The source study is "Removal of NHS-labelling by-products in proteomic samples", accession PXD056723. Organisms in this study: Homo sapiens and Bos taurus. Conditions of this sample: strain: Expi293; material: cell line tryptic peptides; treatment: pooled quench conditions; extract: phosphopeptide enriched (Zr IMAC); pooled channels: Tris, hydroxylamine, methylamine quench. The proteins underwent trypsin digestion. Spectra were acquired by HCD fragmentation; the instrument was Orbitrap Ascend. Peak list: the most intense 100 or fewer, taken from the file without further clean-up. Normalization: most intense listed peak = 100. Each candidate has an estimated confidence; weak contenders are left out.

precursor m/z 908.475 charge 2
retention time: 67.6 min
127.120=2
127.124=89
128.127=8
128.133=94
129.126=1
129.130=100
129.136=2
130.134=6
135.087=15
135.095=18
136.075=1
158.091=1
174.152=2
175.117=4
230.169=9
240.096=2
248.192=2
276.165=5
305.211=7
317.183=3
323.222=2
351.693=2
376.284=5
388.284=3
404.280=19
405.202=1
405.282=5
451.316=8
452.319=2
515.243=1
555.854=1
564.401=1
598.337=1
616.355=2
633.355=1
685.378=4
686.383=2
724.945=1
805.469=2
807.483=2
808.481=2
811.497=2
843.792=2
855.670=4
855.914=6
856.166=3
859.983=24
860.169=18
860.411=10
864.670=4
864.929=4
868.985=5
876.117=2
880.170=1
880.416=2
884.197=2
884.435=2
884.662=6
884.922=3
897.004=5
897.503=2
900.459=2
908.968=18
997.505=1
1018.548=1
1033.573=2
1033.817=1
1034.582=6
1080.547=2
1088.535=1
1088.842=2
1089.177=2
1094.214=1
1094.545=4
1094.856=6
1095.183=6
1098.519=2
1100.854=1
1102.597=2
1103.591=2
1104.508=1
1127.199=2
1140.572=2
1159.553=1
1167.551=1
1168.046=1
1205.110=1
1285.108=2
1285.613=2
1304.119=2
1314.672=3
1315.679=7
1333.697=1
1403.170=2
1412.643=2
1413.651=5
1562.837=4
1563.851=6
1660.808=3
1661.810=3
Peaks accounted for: 127.120 tag reporter | 127.124 tag reporter | 128.127 tag reporter | 128.133 tag reporter | 129.126 tag reporter | 129.130 tag reporter | 129.136 tag reporter | 130.134 tag reporter | 305.211 cleaved tag | 376.284 a1 | 404.280 b1 | 405.282 b1 13C | 451.316 y1 | 452.319 y1 13C | 564.401 y2 | 598.337 b3-H2O | 616.355 b3 | 685.378 b4-H3PO4 | 686.383 b4-H3PO4 13C | 807.483 y4 | 808.481 y4 13C | 880.416 b5 | 1033.573 y6 | 1102.597 y7-H3PO4 | 1103.591 y7-H3PO4 13C | 1314.672 y9-H3PO4 | 1412.643 y9
Rank 1: [+304.2071]-VPDS[+79.9663]PENELK[+304.2071], probability 0.90
Modifications: a TMTpro tag on the N-terminus, phosphorylation on S4 and a TMTpro tag on K10 | Elemental formula: C64[13C]14H129N14[15N]4O28P | Bonds covered: 7 of 9 | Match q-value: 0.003 | Taxon: Homo sapiens | Residues the ladder does not order: P2-D3, N7-E8